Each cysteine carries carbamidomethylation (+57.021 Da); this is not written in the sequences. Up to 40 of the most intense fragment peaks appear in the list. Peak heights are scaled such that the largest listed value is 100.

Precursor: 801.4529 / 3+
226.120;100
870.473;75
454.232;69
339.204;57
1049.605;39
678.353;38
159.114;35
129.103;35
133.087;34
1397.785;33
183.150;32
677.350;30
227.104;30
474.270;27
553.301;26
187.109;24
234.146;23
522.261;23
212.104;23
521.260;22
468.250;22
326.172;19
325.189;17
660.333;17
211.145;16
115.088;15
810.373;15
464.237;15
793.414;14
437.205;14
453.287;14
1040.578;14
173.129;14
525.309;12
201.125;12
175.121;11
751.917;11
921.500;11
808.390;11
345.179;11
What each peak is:
* 175.121 = y_1
* 183.150 = int(PI-CO)
* 211.145 = int(PI)
* 212.104 = int(PN)
* 226.120 = b_2
* 325.189 = int(PNL)
* 339.204 = b_3
* 437.205 = b_4-NH3
* 453.287 = int(PNLK)
* 454.232 = b_4
* 468.250 = int(PLADA)
* 474.270 = y_4
* 525.309 = a_5
* 553.301 = b_5
* 660.333 = y_6
* 870.473 = y_8
* 1040.578 = y_10
* 1397.785 = y_13
Assignment: PQIDVPNLKPIFGIPLADAVER (prob. 90%)
Calculated monoisotopic mass: 2401.3369 Da
Mass error: -0.0 ppm
Intensity explained: 54%
Bond coverage: 10 of 21
Protein: RalA-binding protein 1 (RALBP1, Q15311)
Residues: 179-200
Residues whose order the peaks leave open: P1-Q2, P6-K9, P10-F12, G13-I14, P15-L16, A17-D18, A19-E21

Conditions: The sample under study is from Homo sapiens. The data were collected using HCD fragmentation.